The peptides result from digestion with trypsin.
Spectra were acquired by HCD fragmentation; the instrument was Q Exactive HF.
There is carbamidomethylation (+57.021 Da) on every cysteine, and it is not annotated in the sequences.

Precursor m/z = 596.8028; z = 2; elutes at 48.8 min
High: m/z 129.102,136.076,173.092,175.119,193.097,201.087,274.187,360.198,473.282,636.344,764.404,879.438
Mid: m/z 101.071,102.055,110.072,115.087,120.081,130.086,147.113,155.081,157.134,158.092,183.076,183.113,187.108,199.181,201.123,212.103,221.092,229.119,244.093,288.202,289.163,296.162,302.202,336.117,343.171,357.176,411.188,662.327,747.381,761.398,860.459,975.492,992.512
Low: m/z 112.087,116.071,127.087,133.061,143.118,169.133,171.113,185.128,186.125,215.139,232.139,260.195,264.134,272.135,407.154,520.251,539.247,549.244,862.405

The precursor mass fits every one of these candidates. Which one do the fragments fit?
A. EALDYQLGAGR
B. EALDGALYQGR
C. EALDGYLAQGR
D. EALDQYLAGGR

Result: D, EALDQYLAGGR. Number of matched b and y ions: 8 for A, 8 for B, 7 for C and 10 for D.

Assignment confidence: 0.99
What each peak is:
101.07 → imm(Q)
102.06 → a1+
112.09 → imm(R-NH3)
136.08 → imm(Y)
157.13 → int AL-CO
158.09 → y1-NH3+
173.09 → a2+
175.12 → y1+
183.08 → b2-H2O+
185.13 → int AL
201.09 → b2+
201.12 → int LD-CO
229.12 → int LD
232.14 → y2+
244.09 → int DQ
272.14 → y3-NH3+
289.16 → y3+
296.16 → b3-H2O+
343.17 → y4-NH3+
357.18 → int LDQ
360.20 → y4+
407.15 → int DQY
411.19 → b4-H2O+
473.28 → y5+
539.25 → b5-H2O+
636.34 → y6+
747.38 → y7-NH3+
764.40 → y7+
862.41 → y8-NH3+
879.44 → y8+
975.49 → y9-NH3+
992.51 → y9+